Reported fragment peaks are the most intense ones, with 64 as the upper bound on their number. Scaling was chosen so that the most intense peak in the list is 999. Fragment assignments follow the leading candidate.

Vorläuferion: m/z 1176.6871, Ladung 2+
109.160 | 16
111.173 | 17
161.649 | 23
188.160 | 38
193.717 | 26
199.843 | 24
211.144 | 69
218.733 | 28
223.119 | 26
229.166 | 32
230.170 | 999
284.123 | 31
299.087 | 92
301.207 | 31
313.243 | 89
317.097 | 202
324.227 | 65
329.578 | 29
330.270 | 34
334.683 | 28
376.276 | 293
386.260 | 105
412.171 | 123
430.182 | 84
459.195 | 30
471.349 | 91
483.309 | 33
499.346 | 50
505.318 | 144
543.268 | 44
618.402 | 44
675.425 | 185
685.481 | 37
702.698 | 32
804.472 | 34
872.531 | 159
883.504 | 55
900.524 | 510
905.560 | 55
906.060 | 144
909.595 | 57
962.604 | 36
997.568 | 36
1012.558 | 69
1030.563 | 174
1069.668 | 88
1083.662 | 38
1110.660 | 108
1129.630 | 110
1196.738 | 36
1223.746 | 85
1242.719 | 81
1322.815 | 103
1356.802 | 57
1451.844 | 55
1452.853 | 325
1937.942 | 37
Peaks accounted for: 376.276 -> y1 +K(+229.16); 505.318 -> y2 +E; 618.402 -> y3 +L; 675.425 -> y4 +G; 804.472 -> y5 +E; 1030.563 -> y7 +EP; 1129.630 -> y8 +V; 1242.719 -> y9 +L; 1452.853 -> y11 +PL; 900.524 -> b5; 997.568 -> b6 +P; 1110.660 -> b7 +L; 1223.746 -> b8 +L; 1322.815 -> b9 +V; 1451.844 -> b10 +E; 1012.558 -> y7-H2O; 883.504 -> b5-NH3; 872.531 -> a5; 211.144 -> internal PL; 284.123 -> internal PEG; 324.227 -> internal PLL; 230.170 -> whole tag
Proposed peptides:
* (+229.16)-DTIIK(+100.02)PLLVEPEGLEK(+229.16) | 90%
Formula: C102[13C]8H184N20[15N]2O33; Monoisotopic mass: 2351.3605 Da; Precursor error: -0.4 ppm; Share of listed intensity explained: 66%; Protein match: Alpha-2-macroglobulin (A2M, Q7SIH1); Protein positions: 898-913; Protein's organism: Bos taurus; Observed mass: 2351.360 Da

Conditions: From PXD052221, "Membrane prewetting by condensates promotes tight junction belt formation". Biological source: Canis lupus familiaris. Experimental condition: strain: MDCK-II. Enzyme: trypsin. Spectra were acquired on Orbitrap Fusion Lumos.